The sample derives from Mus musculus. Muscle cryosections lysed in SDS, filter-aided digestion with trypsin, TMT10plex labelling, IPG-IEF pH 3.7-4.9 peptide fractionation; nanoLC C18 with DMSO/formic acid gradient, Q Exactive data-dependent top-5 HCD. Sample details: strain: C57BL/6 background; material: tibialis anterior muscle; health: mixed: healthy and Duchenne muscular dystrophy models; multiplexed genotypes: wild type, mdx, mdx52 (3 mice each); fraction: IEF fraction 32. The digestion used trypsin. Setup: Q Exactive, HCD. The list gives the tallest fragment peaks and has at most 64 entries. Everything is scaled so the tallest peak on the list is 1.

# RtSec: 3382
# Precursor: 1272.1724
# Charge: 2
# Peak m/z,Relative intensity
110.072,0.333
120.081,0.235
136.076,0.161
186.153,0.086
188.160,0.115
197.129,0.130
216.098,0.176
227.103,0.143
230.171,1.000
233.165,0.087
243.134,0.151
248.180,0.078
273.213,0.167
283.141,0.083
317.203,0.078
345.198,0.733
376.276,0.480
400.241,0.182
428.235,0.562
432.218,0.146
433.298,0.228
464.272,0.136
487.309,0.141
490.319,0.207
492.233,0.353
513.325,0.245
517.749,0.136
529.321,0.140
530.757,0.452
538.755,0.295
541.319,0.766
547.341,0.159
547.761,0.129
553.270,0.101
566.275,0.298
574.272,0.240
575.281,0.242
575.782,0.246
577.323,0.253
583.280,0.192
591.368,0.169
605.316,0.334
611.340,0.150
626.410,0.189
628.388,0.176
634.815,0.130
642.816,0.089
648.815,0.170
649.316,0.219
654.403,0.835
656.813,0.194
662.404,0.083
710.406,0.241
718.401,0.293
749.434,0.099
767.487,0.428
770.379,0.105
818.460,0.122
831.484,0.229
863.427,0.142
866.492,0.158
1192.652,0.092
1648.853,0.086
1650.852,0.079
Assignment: [TMT6plex]-DM[Oxidation]IILPEM[Oxidation]VGSMVGVYNGK[TMT6plex]
ID confidence: leaning, 75%
Competing matches: [TMT6plex]-DM[Oxidation]IILPEMVGSM[Oxidation]VGVYNGK[TMT6plex] - doubtful, 25%
The peaks do not settle the modification site.
Protein match: Small ribosomal subunit protein uS19 (Rps15, P62843) | Protein's organism: Mus musculus | Observed mass: 2542.330 Da
Fragment matches (top candidate): 230.171 [tag ion], 654.403 [b4-CH4SO], 541.319 [b3-CH4SO], 345.198 [b1], 428.235 [b2-CH4SO], 376.276 [y1], 767.487 [b5-CH4SO], 492.233 [b2], 605.316 [b3], 718.401 [b4], 577.323 [a3], 710.406 [y4], 831.484 [b5], 433.298 [y2], 136.076 [Imm-Y], 547.341 [y3], 866.492 [y6], 1648.853 [y14-CH4SO], 317.203 [a1]